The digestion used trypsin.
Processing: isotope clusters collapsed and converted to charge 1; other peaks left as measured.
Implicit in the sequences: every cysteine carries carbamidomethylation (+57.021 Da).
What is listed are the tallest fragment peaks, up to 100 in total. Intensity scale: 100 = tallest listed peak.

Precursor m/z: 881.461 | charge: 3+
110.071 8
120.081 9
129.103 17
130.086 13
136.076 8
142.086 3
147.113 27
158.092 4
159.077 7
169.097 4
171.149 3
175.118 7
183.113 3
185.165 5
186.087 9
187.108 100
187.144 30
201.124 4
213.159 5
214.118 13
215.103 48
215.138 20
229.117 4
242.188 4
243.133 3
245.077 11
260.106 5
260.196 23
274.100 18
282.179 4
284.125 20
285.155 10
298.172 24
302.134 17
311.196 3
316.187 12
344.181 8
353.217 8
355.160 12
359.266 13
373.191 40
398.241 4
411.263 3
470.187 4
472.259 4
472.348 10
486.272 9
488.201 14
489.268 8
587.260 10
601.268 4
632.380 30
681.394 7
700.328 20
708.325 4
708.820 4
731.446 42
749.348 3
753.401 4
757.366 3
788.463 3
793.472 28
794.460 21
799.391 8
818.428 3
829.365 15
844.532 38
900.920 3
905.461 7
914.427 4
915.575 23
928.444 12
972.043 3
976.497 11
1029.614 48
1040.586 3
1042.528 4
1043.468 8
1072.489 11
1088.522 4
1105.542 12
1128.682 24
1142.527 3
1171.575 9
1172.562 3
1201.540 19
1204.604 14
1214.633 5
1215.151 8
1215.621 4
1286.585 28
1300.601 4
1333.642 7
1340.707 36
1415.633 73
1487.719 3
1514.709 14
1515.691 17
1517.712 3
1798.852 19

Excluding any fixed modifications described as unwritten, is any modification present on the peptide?
Nope.

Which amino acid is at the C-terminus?
K (lysine).

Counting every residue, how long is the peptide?
The peptide is 24 residues long.

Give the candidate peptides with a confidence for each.
DVSADVIDRAEDEVVNALVCLVLK, 0.99

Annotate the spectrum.
y1 +K 147.113, y2 +L 260.196, y3 +V 359.266, y4 +L 472.348, y5 +C 632.380, y6 +V 731.446, y7 +L 844.532, y8 +A 915.575, y9 +N 1029.614, y10 +V 1128.682, y22²⁺ 1214.633, b2 +DV 215.103, b3 +S 302.134, b5 +AD 488.201, b6 +V 587.260, b10 1042.528, b11 +E 1171.575, b12 +D 1286.585, b13 +E 1415.633, b13²⁺ 708.325, b14 +V 1514.709, b17 +VNA 1798.852, y1-H2O 129.103, y1-NH3 130.086, y2-H2O 242.188, b3-H2O 284.125, b4-H2O 355.160, b5-H2O 470.187, b14-NH3²⁺ 749.348, a2 187.108, NA-CO internal 158.092, SA internal 159.077, VI-CO internal 185.165, NA internal 186.087, ID-CO internal 201.124, VI internal 213.159, VN internal 214.118, ID internal 229.117, ED internal 245.077, VC internal 260.106, VNA internal 285.155, LVC internal 373.191, VNAL internal 398.241, VCLV internal 472.259, LVCL internal 486.272, b13²⁺+i 708.820